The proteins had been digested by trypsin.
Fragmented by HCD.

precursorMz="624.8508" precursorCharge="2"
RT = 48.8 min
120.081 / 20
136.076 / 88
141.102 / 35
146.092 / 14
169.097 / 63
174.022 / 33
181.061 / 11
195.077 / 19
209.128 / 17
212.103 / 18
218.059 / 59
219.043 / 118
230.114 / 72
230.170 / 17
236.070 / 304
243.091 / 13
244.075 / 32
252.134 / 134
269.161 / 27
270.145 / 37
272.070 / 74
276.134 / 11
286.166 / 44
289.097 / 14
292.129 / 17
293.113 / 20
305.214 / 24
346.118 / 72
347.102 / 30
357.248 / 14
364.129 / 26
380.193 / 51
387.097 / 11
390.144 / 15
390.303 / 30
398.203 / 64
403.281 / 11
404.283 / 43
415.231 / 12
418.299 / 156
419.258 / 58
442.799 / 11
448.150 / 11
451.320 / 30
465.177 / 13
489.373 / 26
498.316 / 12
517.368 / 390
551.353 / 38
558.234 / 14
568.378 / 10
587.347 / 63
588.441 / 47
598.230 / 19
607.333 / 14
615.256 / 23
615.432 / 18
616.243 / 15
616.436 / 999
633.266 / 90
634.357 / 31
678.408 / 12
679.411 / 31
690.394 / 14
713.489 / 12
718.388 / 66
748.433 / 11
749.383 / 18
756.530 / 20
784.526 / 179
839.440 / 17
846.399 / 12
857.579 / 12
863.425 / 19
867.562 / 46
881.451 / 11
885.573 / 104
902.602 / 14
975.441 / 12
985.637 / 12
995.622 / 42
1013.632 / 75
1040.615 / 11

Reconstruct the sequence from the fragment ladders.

At charge 2+, a precursor m/z of 624.8508 gives a neutral mass of 1247.687 Da.

From the C-terminus, the y series, with water plus one proton (19.018) as its origin:
y2 236.070: +217.052 = perhaps C(+57.02) + G (order unknown)
y3 364.129: +128.059 = Q
y4 465.177: +101.048 = T
y6 633.266: +168.089 = perhaps A + P (order unknown)
Delta (MH+ - last y): 615.43 = an open gap

The b ions, taken from the N-terminus, build up from a proton (1.007):
b1 418.299: +417.292 = L/I with the terminal +304.21
b2 517.368: +99.069 = V
b3 616.436: +99.068 = V
b4 713.489: +97.053 = P
b5 784.526: +71.037 = A
b6 885.573: +101.047 = T
b7 1013.632: +128.059 = Q
Subtracting water and the last b ion from MH+: 217.05 = perhaps C(+57.02) + G (order unknown)

Putting the steps together: (+304.21)-LVVPATQ<217.052>. This is not a full sequence. Mass does not tell L from I, so L stands for either.

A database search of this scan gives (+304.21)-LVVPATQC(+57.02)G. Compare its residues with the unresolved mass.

The gap of 217.052 is C(+57.02)G, calculated 217.052.
The peptide's calculated mass is 1247.687 Da.

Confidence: confident, 99%
Assignments: int PA-28 at 141.102, int PA at 169.097, int TQ-18 at 212.103, y2-18 at 218.059, int TQ at 230.114, y2 at 236.070, int PAT-18 at 252.134, int PAT at 270.145, int QC(+57.02) at 289.097, cleaved tag at 305.214, y3-18 at 346.118, y3-17 at 347.102, y3 at 364.129, int TQC(+57.02) at 390.144, a1 at 390.303, int PATQ at 398.203, b1 at 418.299, y4-17 at 448.150, y4 at 465.177, a2 at 489.373, b2 at 517.368, int PATQC(+57.02) at 558.234, a3 at 588.441, y6-18 at 615.256, y6-17 at 616.243, b3 at 616.436, y6 at 633.266, b4 at 713.489, a5 at 756.530, b5 at 784.526, a6 at 857.579, b6-18 at 867.562, b6 at 885.573, a7 at 985.637, b7-18 at 995.622, b7 at 1013.632